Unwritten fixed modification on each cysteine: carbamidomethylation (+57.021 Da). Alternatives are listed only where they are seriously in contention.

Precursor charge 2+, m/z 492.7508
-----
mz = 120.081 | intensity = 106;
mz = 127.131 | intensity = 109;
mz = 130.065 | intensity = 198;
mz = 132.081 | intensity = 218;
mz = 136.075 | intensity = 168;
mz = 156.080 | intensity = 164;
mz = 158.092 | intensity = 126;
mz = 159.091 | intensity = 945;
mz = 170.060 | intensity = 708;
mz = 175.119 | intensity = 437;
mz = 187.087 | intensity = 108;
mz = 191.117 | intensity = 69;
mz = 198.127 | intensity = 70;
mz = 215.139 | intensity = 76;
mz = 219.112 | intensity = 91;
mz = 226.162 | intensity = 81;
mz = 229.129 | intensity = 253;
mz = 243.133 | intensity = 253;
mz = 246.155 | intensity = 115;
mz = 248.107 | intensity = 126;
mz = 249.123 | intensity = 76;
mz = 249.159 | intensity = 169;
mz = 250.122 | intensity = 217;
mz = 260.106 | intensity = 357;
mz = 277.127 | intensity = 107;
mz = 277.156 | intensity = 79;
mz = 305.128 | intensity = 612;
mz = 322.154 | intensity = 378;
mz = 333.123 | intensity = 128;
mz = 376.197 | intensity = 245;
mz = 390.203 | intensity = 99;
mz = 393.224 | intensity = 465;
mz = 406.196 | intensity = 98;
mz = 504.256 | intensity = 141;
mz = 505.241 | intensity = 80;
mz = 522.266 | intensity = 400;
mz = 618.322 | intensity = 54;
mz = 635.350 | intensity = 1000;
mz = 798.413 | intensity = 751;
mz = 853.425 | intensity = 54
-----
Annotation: 635.350 = y5 | 159.091 = imm W | 798.413 = y6 | 393.224 = y3 | 175.119 = y1 | 522.266 = y4 | 322.154 = a2 | 229.129 = y2-NH3 | 243.133 = internal LE | 376.197 = y3-NH3 | 249.159 = internal YL-CO | 136.075 = imm Y | 504.256 = y4-H2O | 158.092 = y1-NH3 | 246.155 = y2 | 120.081 = imm F | 390.203 = internal LEF | 406.196 = internal YLE | 219.112 = internal FA | 505.241 = y4-NH3 | 277.156 = internal YL | 215.139 = internal LE-CO | 191.117 = internal FA-CO | 618.322 = y5-NH3
Rank 1: WYLEFAR
Posterior probability: 99%
PTMs: none | Molecular formula: C49H65N11O11 | Calculated monoisotopic mass: 983.4865 Da | Precursor mass error: +0.6 ppm | Explained intensity: 66% | Cleavages seen: 6 of 6 | From protein: Protein translocase subunit SecA (secA, A0AA45L3H3) | Organism: Actinosynnema pretiosum | Stretches of unproven order: none

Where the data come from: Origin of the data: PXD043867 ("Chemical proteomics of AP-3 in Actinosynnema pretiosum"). The sample analysed here came from Actinosynnema pretiosum. The study asks which proteins of the ansamitocin P-3 (AP-3) producer Actinosynnema pretiosum bind its own product. Cell lysates were photo-crosslinked with an AP-3-derived diazirine-alkyne probe (QG-YNE) or a control probe lacking AP-3 (dead-YNE), enriched on streptavidin, and compared by TMT 2-plex in three assays with different UV exposure times. Experimental condition: strain: ATCC 31280; material: mycelium cell lysate; genotype: wild type; extract: photoaffinity probe pull-down, streptavidin enrichment; tmt mix: dead-YNE control probe (126) and QG-YNE AP-3 probe (127). Digestion enzyme: trypsin. Tandem mass spectra were obtained on Orbitrap Fusion Lumos by means of HCD fragmentation.